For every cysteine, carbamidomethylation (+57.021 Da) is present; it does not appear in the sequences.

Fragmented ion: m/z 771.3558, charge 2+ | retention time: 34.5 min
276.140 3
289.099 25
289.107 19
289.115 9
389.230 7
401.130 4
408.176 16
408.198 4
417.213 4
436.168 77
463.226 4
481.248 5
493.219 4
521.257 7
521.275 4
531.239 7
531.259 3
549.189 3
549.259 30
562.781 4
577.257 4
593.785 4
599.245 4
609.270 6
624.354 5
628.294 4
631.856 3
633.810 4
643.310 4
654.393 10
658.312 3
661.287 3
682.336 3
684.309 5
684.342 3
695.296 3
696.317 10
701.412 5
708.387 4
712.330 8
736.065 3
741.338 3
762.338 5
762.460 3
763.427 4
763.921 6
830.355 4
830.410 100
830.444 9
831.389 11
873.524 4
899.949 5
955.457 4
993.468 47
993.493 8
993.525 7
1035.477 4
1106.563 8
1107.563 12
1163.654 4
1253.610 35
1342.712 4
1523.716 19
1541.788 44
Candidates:
#1 CQFLYGPNVQCR | 90%
Chemical formula: C66H100N20O19S2 | Monoisotopic mass: 1540.6915 Da | Explained intensity: 55% | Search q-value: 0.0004 | Precursor neutral mass: 1540.697 Da | Stretches of unproven order: C1-Q2, G6-R12
Assigned peaks:
830.41,y7
436.17,b3
993.47,y8
1253.61,y10
549.26,b4
289.10,b2
408.18,a3
1106.56,y9
712.33,b5
531.24,b4-H2O
521.26,a4
481.25,int FLYG
762.34,parent-H2O++
695.30,b5-NH3
276.14,int QF

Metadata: The sample is from Arabidopsis thaliana. Recorded for this sample: material: seedlings; time: 10 days; extract: anti-GFP immunoprecipitation. Proteolytic enzyme: trypsin. Instrument = timsTOF Pro; fragmentation = CID.